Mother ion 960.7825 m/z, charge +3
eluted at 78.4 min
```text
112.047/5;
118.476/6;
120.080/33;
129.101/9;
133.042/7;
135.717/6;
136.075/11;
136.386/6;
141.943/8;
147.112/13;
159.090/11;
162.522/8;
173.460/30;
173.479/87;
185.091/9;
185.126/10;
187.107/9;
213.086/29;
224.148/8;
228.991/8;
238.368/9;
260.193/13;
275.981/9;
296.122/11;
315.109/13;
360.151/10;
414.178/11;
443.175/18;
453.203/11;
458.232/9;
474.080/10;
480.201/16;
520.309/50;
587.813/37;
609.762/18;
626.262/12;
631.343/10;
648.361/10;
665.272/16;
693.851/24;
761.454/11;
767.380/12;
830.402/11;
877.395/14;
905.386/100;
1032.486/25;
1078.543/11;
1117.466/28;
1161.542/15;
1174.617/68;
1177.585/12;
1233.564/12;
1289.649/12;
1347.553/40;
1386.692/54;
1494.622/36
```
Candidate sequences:
#1 YC(+57.02)RPEAQPDTEFPDPGC(+57.02)VIQPYLK - secure
Mods: carbamidomethylation on C2 and carbamidomethylation on C17
Monoisotopic mass: 2879.3259 Da
Intensity explained: 68%
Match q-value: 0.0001
From protein: Signal transducer and activator of transcription (ROHU_029282, A0A498LWF7)
Location: 702-725
Protein's organism: Labeo rohita
Order not fixed by the main ion series: Y1-R3, P4-Q7, P8-D9, P15-V18, P21-Y22
Interpreted peaks: 120.080 immonium F | 129.101 y_1-H2O | 133.042 immonium C(cam) | 136.075 immonium Y | 147.112 y_1 | 185.091 int PD-CO | 213.086 int PD | 260.193 y_2 | 315.109 int PGC(+57.02) | 360.151 int FPD | 414.178 int PGC(+57.02)V | 443.175 int PDTE | 453.203 b_7^2 | 480.201 b_3 | 520.309 y_4 | 587.813 y_10^2 | 609.762 b_10^2 | 631.343 y_5-NH3 | 648.361 y_5 | 665.272 b_11-H2O^2 | 693.851 y_12^2 | 761.454 y_6 | 767.380 y_13^2 | 877.395 a_7 | 905.386 b_7 | 1117.466 b_9 | 1174.617 y_10 | 1289.649 y_11 | 1347.553 b_11 | 1386.692 y_12 | 1494.622 b_12

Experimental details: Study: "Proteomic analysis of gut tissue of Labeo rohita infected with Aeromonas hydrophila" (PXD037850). Source organism: Labeo rohita. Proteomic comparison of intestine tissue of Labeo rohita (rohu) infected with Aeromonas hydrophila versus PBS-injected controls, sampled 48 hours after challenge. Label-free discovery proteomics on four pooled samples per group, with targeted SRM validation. The sample: material: intestine tissue; treatment: vehicle (PBS injection); time: 48 hours post infection. Cleavage enzyme: trypsin. Spectra were recorded on Orbitrap Fusion using HCD fragmentation.